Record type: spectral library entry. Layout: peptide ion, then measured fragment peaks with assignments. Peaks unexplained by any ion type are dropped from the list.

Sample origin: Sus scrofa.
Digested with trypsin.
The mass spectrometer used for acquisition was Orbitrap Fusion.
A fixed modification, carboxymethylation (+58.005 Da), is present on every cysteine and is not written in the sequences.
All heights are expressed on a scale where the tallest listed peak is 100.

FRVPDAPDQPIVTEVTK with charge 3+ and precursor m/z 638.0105
	mz:183.149 ab:13 (internal PI-CO)
	mz:185.092 ab:2 (internal PD-CO)
	mz:185.165 ab:6 (internal IV-CO)
	mz:201.124 ab:3 (internal VT)
	mz:211.144 ab:6 (internal PI)
	mz:213.087 ab:19 (internal PD)
	mz:213.161 ab:2 (internal IV)
	mz:248.161 ab:4 (y2)
	mz:284.124 ab:4 (internal PDA)
	mz:287.149 ab:2 (b2-NH3)
	mz:304.177 ab:4 (b2)
	mz:310.213 ab:3 (internal PIV)
	mz:312.156 ab:2 (internal VPD)
	mz:330.167 ab:2 (internal VTE)
	mz:341.146 ab:23 (internal PDQ)
	mz:343.684 ab:2 (b6(2+))
	mz:347.229 ab:4 (y3)
	mz:375.248 ab:2 (a3)
	mz:392.211 ab:6 (b7(2+))
	mz:403.245 ab:7 (b3)
	mz:412.183 ab:2 (internal APDQ)
	mz:440.720 ab:1 (b8-H2O(2+))
	mz:443.767 ab:40 (y8(2+))
	mz:449.727 ab:7 (b8(2+))
	mz:476.272 ab:5 (y4)
	mz:498.791 ab:6 (y9-H2O(2+))
	mz:513.755 ab:6 (b9(2+))
	mz:540.302 ab:6 (internal PIVTE)
	mz:562.282 ab:4 (b10(2+))
	mz:577.319 ab:18 (y5)
	mz:604.831 ab:1 (y11-H2O(2+))
	mz:605.324 ab:14 (y11-NH3(2+))
	mz:613.838 ab:6 (y11(2+))
	mz:615.326 ab:33 (b5)
	mz:658.371 ab:7 (a6)
	mz:668.351 ab:3 (b12(2+))
	mz:669.340 ab:2 (b6-NH3)
	mz:676.389 ab:42 (y6)
	mz:686.363 ab:95 (b6)
	mz:755.389 ab:1 (y14(2+))
	mz:789.474 ab:20 (y7)
	mz:868.508 ab:1 (y8-H2O)
	mz:880.431 ab:2 (b8-H2O)
	mz:881.418 ab:2 (b8-NH3)
	mz:886.525 ab:100 (y8)
	mz:898.442 ab:37 (b8)
	mz:997.555 ab:11 (y9-NH3)
	mz:1008.493 ab:3 (b9-H2O)
	mz:1014.584 ab:2 (y9)
	mz:1026.502 ab:52 (b9)
	mz:1112.576 ab:4 (y10-NH3)
	mz:1129.604 ab:5 (y10)
P(correct): 99%

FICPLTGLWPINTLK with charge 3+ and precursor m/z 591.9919
	mz:159.091 ab:73 (W immonium)
	mz:233.165 ab:16 (a2)
	mz:261.160 ab:8 (b2)
	mz:325.187 ab:6 (internal PIN)
	mz:343.217 ab:23 (y6(2+))
	mz:426.236 ab:7 (internal PINT)
	mz:475.286 ab:15 (y4)
	mz:539.322 ab:7 (internal PINTL)
	mz:588.374 ab:8 (y5)
	mz:685.425 ab:100 (y6)
	mz:772.375 ab:8 (b7-H2O)
	mz:790.377 ab:12 (b7)
	mz:871.502 ab:27 (y7)
	mz:903.467 ab:16 (b8)
	mz:1041.600 ab:10 (y9)
P(correct): 99%

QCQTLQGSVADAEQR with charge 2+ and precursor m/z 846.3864
	mz:175.118 ab:5 (y1)
	mz:212.102 ab:3 (internal QT-H2O)
	mz:230.113 ab:2 (internal QT)
	mz:242.149 ab:2 (internal LQ)
	mz:262.085 ab:4 (a2)
	mz:272.069 ab:5 (b2-H2O)
	mz:273.053 ab:4 (b2-NH3)
	mz:286.151 ab:2 (y2-NH3)
	mz:290.080 ab:11 (b2)
	mz:303.177 ab:14 (y2)
	mz:325.187 ab:2 (internal QTL-H2O)
	mz:343.196 ab:3 (internal QTL)
	mz:373.117 ab:5 (internal CQT-H2O)
	mz:391.128 ab:3 (internal CQT)
	mz:400.128 ab:4 (b3-H2O)
	mz:401.112 ab:12 (b3-NH3)
	mz:418.139 ab:11 (b3)
	mz:432.219 ab:6 (y3)
	mz:471.255 ab:2 (internal QTLQ)
	mz:501.175 ab:8 (b4-H2O)
	mz:502.161 ab:27 (b4-NH3)
	mz:503.257 ab:25 (y4)
	mz:519.187 ab:8 (b4)
	mz:521.748 ab:2 (y10-H2O(2+))
	mz:601.255 ab:1 (y5-NH3)
	mz:604.275 ab:3 (a5)
	mz:614.260 ab:9 (b5-H2O)
	mz:615.250 ab:9 (b5-NH3)
	mz:618.284 ab:15 (y5)
	mz:632.272 ab:7 (b5)
	mz:689.321 ab:29 (y6)
	mz:692.844 ab:3 (y13-H2O(2+))
	mz:693.348 ab:4 (y13-H2O(2+) isotope)
	mz:742.319 ab:6 (b6-H2O)
	mz:760.329 ab:4 (b6)
	mz:788.390 ab:16 (y7)
	mz:799.338 ab:1 (b7-H2O)
	mz:800.325 ab:5 (b7-NH3)
	mz:817.348 ab:1 (b7)
	mz:837.382 ab:41 (p-H2O(2+))
	mz:837.883 ab:56 (p-H2O(2+) isotope)
	mz:875.422 ab:19 (y8)
	mz:886.380 ab:2 (b8-H2O)
	mz:914.435 ab:3 (y9-H2O)
	mz:932.444 ab:100 (y9)
	mz:985.441 ab:3 (b9-H2O)
	mz:1042.491 ab:7 (y10-H2O)
	mz:1043.478 ab:25 (y10-NH3)
	mz:1060.503 ab:66 (y10)
	mz:1171.506 ab:3 (b11-H2O)
	mz:1173.586 ab:28 (y11)
	mz:1256.620 ab:1 (y12-H2O)
	mz:1257.617 ab:2 (y12-NH3)
	mz:1274.635 ab:21 (y12)
	mz:1371.577 ab:2 (b13-H2O)
	mz:1385.668 ab:3 (y13-NH3)
	mz:1402.692 ab:7 (y13)
P(correct): 99%